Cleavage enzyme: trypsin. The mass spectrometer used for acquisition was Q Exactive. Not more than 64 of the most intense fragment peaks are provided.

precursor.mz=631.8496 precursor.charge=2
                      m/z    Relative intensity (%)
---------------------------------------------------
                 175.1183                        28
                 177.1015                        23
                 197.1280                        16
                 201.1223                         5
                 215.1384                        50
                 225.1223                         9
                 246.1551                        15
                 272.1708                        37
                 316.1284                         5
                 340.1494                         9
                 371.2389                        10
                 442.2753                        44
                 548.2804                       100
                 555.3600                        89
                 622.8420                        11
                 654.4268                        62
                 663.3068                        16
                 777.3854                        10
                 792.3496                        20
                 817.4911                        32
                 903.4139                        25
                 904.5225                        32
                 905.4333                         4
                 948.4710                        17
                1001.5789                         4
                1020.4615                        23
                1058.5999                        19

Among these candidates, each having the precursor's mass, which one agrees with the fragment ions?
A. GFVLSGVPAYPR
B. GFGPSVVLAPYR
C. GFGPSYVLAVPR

C. b and y ions matched: 3 for A, 5 for B and 10 for C.

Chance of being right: 99%
Annotation: 175.1183 [y1], 177.1015 [a2], 197.1280 [internal-VP], 272.1708 [y2], 371.2389 [y3], 442.2753 [y4], 555.3600 [y5], 622.8420 [precursor-H2O++], 654.4268 [y6], 817.4911 [y7], 904.5225 [y8], 1001.5789 [y9], 1058.5999 [y10]